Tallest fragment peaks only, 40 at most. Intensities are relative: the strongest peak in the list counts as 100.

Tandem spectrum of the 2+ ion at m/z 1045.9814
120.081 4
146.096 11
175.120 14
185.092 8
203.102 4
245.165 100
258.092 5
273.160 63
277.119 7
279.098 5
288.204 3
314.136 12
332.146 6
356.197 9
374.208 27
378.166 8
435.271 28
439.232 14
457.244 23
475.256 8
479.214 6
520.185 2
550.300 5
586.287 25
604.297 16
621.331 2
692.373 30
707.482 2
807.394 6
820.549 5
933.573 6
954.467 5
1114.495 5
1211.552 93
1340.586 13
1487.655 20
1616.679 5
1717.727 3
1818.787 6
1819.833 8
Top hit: [Delta:H(2)C(2)]-FVTTEFEPC[Carbamidomethyl]FDAADFIR
Estimated confidence: fairly confident, 85%
Mods: an acetaldehyde adduct on the N-terminus and carbamidomethylation on C9
Calculated monoisotopic mass: 2089.9455 Da
Precursor mass error: +1.3 ppm
From protein: Glycine amidinotransferase, mitochondrial (GATM, P50440)
Protein positions: 244-260
Taxon: Homo sapiens
Residues whose order the peaks leave open: F1-V2
Peak assignments:
245.165  a2
1211.552  y10
273.160  b2
692.373  y6
435.271  y3
374.208  b3
586.287  b5-H2O
457.244  b4-H2O
1487.655  y12
604.297  b5
175.120  y1
1340.586  y11
314.136  internal TTE-H2O
146.096  a1
356.197  b3-H2O
185.092  internal TT-H2O
475.256  b4
378.166  internal TEF
277.119  internal EF
332.146  internal TTE
807.394  y7
479.214  internal TTEF
1818.787  y15
258.092  internal PC[Carbamidomethyl]
1616.679  y13
954.467  y8
1114.495  y9
550.300  y4
120.081  imm(F)
203.102  internal TT
288.204  y2
1717.727  y14
520.185  internal PC[Carbamidomethyl]FD
621.331  y5

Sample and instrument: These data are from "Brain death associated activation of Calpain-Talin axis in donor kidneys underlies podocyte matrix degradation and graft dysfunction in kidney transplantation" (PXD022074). organism=Homo sapiens. Biopsies homogenised in RIPA with inhibitors; pools of five per outcome separated by SDS-PAGE, lanes cut into horizontal slices, in-gel reduction, alkylation and trypsin digestion; nano-UHPLC-MS/MS on Q Exactive HF, label-free. Experimental condition: run type: fraction series; material: kidney cortex biopsy, pooled; fraction: gel slice 14. Protein digestion was performed with trypsin. The instrument in this experiment was Q Exactive HF.